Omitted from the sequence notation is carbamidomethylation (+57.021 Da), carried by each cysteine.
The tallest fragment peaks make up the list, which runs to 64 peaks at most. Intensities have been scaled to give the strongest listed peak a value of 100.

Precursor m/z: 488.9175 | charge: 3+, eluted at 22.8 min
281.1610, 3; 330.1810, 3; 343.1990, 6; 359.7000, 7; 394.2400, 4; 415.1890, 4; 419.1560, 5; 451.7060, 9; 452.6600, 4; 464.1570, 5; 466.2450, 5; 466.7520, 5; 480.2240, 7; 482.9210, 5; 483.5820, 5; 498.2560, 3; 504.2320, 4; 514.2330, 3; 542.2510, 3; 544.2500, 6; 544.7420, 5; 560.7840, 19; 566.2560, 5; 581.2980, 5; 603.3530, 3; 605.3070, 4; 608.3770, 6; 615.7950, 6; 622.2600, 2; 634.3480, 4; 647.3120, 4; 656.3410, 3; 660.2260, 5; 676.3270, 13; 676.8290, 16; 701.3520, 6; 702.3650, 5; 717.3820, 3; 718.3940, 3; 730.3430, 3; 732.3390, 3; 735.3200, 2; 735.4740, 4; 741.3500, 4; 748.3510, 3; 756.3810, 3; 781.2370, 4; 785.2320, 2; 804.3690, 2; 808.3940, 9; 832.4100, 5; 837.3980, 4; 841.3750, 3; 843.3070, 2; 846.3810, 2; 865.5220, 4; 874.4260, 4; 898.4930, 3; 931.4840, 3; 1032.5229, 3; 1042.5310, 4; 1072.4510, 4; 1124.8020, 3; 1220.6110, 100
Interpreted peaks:
717.3820: y6
832.4100: y7
931.4840: y8
466.2450: y8++
1032.5229: y9
1220.6110: y11
676.3270: y12++
748.3510: b7
730.3430: b7-H2O
482.9210: parent-H2O+++
676.8290: y12++ iso1
Putative peptide: IMTSTVDIKDDAR (prob. 0.99)
Mods: none
Elemental formula: C60H105N17O23S
Precursor mass error: +1.1 ppm
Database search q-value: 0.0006
Observed mass: 1463.731 Da
Order not shown by the fragments: T3-S4, I8-R13

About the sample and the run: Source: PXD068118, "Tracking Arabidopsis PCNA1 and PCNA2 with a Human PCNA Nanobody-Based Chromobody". The material is from Arabidopsis thaliana. Experimental condition: material: flower buds; treatment: pull-down with RFP-Trap; extract: formaldehyde cross-linked RFP-Trap immunoprecipitate. The digestion used trypsin. Spectrometer: timsTOF Pro 2.